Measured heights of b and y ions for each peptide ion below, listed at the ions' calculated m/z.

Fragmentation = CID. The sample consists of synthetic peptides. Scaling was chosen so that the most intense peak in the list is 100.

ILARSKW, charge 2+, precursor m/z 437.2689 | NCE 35
205.097 | 30 = y1; 227.175 | 17 = b2; 227.660 | 3 = b4^2; 298.213 | 2 = b3; 324.185 | 9 = y5^2; 333.192 | 2 = y2; 335.224 | 7 = b6^2; 380.727 | 36 = y6^2; 420.224 | 22 = y3; 454.314 | 4 = b4
541.346 | 3 = b5; 576.325 | 6 = y4; 647.362 | 100 = y5; 669.441 | 80 = b6; 760.446 | 17 = y6

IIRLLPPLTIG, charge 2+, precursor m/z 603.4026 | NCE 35
189.123 | 4 = y2; 290.171 | 6 = y3; 383.277 | 6 = b3; 490.319 | 4 = y9^2; 496.361 | 10 = b4; 500.308 | 23 = y5; 509.345 | 58 = b9^2; 546.861 | 15 = y10^2; 565.887 | 100 = b10^2; 597.361 | 62 = y6
609.445 | 98 = b5; 706.497 | 4 = b6; 710.445 | 2 = y7; 823.529 | 4 = y8; 916.634 | 21 = b8; 1017.682 | 29 = b9

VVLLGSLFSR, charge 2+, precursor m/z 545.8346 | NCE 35
175.119 | 1 = y1; 199.144 | 25 = b2; 262.151 | 8 = y2; 312.228 | 38 = b3; 409.219 | 21 = y3; 425.312 | 40 = b4; 446.766 | 40 = y8^2; 482.334 | 14 = b5; 496.300 | 3 = y9^2; 522.303 | 10 = y4
569.366 | 3 = b6; 609.336 | 16 = y5; 666.357 | 100 = y6; 682.450 | 9 = b7; 779.441 | 39 = y7; 829.518 | 6 = b8; 892.525 | 56 = y8; 916.550 | 2 = b9; 991.594 | 1 = y9

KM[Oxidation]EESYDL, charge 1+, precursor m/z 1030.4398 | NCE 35
405.180 | 3 = b3; 410.192 | 1 = y3; 534.223 | 7 = b4; 621.255 | 8 = b5; 626.267 | 2 = y5; 755.309 | 5 = y6; 784.318 | 38 = b6; 899.345 | 100 = b7; 902.345 | 13 = y7

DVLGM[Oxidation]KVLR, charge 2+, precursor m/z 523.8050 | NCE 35
175.119 | 18 = y1; 215.103 | 6 = b2; 258.187 | 3 = y4^2; 288.203 | 51 = y2; 328.187 | 2 = b3; 360.215 | 3 = y6^2; 380.207 | 3 = b7^2; 385.208 | 6 = b4; 387.271 | 3 = y3; 416.757 | 54 = y7^2
436.749 | 22 = b8^2; 466.292 | 35 = y8^2; 515.366 | 100 = y4; 532.244 | 97 = b5; 660.339 | 9 = b6; 662.402 | 9 = y5; 719.423 | 4 = y6; 759.407 | 15 = b7; 832.507 | 2 = y7; 872.491 | 9 = b8

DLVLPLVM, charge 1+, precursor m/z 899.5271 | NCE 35
328.187 | 3 = b3; 441.271 | 6 = b4; 459.264 | 52 = y4; 538.324 | 5 = b5; 572.348 | 12 = y5; 651.408 | 12 = b6; 671.416 | 2 = y6; 750.476 | 100 = b7

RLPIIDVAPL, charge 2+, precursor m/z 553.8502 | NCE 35
229.155 | 45 = y2; 270.192 | 3 = b2; 300.192 | 8 = y3; 404.258 | 5 = b7^2; 439.777 | 14 = b8^2; 480.329 | 5 = b4; 488.303 | 18 = b9^2; 514.287 | 7 = y5; 593.413 | 7 = b5; 627.371 | 2 = y6
708.440 | 3 = b6; 807.509 | 15 = b7; 837.508 | 1 = y8; 878.546 | 100 = b8

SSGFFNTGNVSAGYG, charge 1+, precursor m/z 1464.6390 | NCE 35
526.230 | 1 = b5; 553.262 | 2 = y6; 640.273 | 1 = b6; 667.305 | 2 = y7; 724.326 | 14 = y8; 741.320 | 5 = b7; 798.342 | 2 = b8; 825.374 | 13 = y9; 912.385 | 13 = b9; 939.417 | 21 = y10
1011.453 | 100 = b10; 1086.485 | 16 = y11; 1098.485 | 24 = b11; 1169.522 | 49 = b12; 1226.544 | 22 = b13; 1233.553 | 4 = y12; 1290.575 | 17 = y13; 1377.607 | 2 = y14; 1389.607 | 96 = b14

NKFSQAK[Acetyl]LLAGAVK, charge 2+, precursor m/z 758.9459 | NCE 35
243.145 | 14 = b2; 246.181 | 3 = y2; 317.218 | 3 = y3; 374.240 | 18 = y4; 390.214 | 18 = b3; 445.277 | 17 = y5; 477.246 | 7 = b4; 480.269 | 3 = b8^2; 520.827 | 2 = y10^2; 536.811 | 5 = b9^2
558.361 | 17 = y6; 564.343 | 3 = y11^2; 572.330 | 4 = b10^2; 605.304 | 8 = b5; 636.359 | 8 = b12^2; 637.877 | 9 = y12^2; 671.445 | 25 = y7; 676.341 | 15 = b6; 685.893 | 15 = b13^2; 701.924 | 36 = y13^2
841.551 | 30 = y8; 846.447 | 16 = b7; 912.588 | 33 = y9; 959.531 | 14 = b8; 1040.646 | 21 = y10; 1072.615 | 19 = b9; 1127.678 | 100 = y11; 1143.652 | 22 = b10; 1200.674 | 4 = b11; 1271.711 | 15 = b12
1274.747 | 78 = y12; 1370.779 | 16 = b13

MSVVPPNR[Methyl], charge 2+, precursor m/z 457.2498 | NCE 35
219.080 | 4 = b2; 249.145 | 5 = y4^2; 318.148 | 13 = b3; 348.214 | 4 = y6^2; 391.730 | 4 = y7^2; 400.230 | 3 = y3; 417.217 | 62 = b4; 497.283 | 100 = y4; 596.352 | 17 = y5; 695.420 | 8 = y6
782.452 | 3 = y7

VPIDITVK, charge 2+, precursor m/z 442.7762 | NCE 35
197.128 | 3 = b2; 344.716 | 2 = y6^2; 393.242 | 100 = y7^2; 425.239 | 3 = b4; 460.313 | 1 = y4; 575.340 | 5 = y5; 688.424 | 14 = y6; 785.477 | 8 = y7

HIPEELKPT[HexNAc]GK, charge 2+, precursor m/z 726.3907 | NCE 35
251.150 | 13 = b2; 601.319 | 3 = y9^2; 605.314 | 2 = y4; 606.288 | 2 = b5; 624.827 | 100 = b9^2; 657.861 | 2 = y10^2; 719.372 | 1 = b6; 847.467 | 3 = b7; 1201.631 | 38 = y9; 1248.647 | 31 = b9

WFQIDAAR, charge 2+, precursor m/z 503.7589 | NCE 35
175.119 | 4 = y1; 246.156 | 7 = y2; 317.193 | 19 = y3; 334.155 | 25 = b2; 337.185 | 1 = y6^2; 432.220 | 17 = y4; 462.214 | 17 = b3; 545.304 | 38 = y5; 575.298 | 6 = b4; 673.363 | 100 = y6
690.325 | 4 = b5; 820.431 | 9 = y7; 832.399 | 1 = b7